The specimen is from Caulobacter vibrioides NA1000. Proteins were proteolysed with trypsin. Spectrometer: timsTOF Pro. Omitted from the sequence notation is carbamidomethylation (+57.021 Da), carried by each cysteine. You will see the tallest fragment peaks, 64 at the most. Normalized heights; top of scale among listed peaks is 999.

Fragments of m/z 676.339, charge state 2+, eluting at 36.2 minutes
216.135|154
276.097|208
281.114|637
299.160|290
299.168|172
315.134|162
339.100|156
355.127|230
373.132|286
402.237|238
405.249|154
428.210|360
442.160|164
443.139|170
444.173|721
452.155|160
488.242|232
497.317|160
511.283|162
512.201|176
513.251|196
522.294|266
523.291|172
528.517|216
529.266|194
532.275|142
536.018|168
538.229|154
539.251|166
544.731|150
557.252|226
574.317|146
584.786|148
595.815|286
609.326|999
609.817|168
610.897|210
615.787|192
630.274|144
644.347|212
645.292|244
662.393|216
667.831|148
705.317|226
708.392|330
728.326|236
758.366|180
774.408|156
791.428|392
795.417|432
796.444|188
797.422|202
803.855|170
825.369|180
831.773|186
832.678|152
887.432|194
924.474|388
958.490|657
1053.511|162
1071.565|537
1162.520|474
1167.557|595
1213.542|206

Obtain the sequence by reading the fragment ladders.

The precursor appears at m/z 676.339 with charge 2+; its neutral mass is 1350.663 Da.

y ions: C-terminus first, starting mass water plus a proton (19.018):
y2 281.114: +262.096 = a gap that could be D + F, or M + M
y4 522.294: +241.180 = a gap that could be K + L/I
y5 609.326: +87.032 = S
y6 708.392: +99.066 = V
y7 795.417: +87.025 = S
y8 924.474: +129.057 = E
y9 1053.511: +129.037 = E
y10 1167.557: +114.046 = N
What is left from the last y ion to MH+: 184.11 = a gap that could be A + L/I

b series (read from the N-terminus; start 1.007, a proton):
b 299.168: +298.161 = a stretch that the mass alone does not identify
b 428.210: +129.042 = E
b 557.252: +129.042 = E
b 958.490: +401.238 = a stretch that the mass alone does not identify
b 1071.565: +113.075 = L/I
Remaining mass between the last b ion and MH+ - H2O: 262.10 = a gap that could be D + F, or M + M

Joining the ladders at b 958.490 and y 522.294: 128.11 = K

Reading, N- to C-terminus: [gap 184.11]NEESVSKL[gap 262.096] (unresolved stretches are given as masses). L = Leu or Ile.

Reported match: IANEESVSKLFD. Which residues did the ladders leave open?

- IA: calculated 184.121, observed 184.11
- FD: calculated 262.095, observed 262.096
The peptide's calculated mass is 1350.667 Da.

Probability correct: 0.99
Fragment ions: y2 = 281.114; b3 = 299.168; int NEE-H2O = 355.127; int NEE = 373.132; int SVSK = 402.237; b4 = 428.210; int ANEE = 444.173; y4 = 522.294; b5-H2O = 539.251; b5 = 557.252; y5 = 609.326; b11(2+) = 609.817; precursor-NH3(2+) = 667.831; y6 = 708.392; y7 = 795.417; y8 = 924.474; b9 = 958.490; y9 = 1053.511; b10 = 1071.565; y10 = 1167.557